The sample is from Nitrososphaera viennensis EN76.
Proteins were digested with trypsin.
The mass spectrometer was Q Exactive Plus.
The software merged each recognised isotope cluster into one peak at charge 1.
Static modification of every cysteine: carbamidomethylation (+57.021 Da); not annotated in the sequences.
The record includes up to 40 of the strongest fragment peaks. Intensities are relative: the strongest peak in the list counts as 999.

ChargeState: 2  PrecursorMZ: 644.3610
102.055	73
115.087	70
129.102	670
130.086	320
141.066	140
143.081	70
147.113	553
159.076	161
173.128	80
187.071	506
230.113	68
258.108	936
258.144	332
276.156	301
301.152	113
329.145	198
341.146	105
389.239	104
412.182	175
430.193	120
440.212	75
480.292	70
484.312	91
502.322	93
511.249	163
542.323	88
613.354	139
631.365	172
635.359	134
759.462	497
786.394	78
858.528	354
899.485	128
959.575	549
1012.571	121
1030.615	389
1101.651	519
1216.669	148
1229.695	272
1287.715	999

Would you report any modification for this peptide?
No modifications to list.

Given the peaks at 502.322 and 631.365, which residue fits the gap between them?
The spacing comes out at 129.043. That corresponds to glutamate (E), residue mass 129.043.

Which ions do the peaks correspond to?
102.06 (immonium E), 115.09 (internal-AA-CO), 129.10 (y1-H2O), 130.09 (y1-NH3), 143.08 (internal-AA), 147.11 (y1), 159.08 (a2), 187.07 (b2), 230.11 (a3), 258.11 (b3), 258.14 (y2-H2O), 276.16 (y2), 301.15 (a4), 329.15 (b4), 389.24 (y3), 412.18 (b5-H2O), 430.19 (b5), 480.29 (y8++), 484.31 (y4-H2O), 502.32 (y4), 511.25 (b6-H2O), 542.32 (y10-H2O++), 613.35 (y5-H2O), 631.37 (y5), 635.36 (parent-H2O++), 759.46 (y6), 786.39 (b8), 858.53 (y7), 899.49 (b9), 959.58 (y8), 1012.57 (b10), 1030.62 (y9), 1101.65 (y10), 1216.67 (y11), 1287.72 (parent)

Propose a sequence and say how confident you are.
1. ADAATVKELLEK, 99%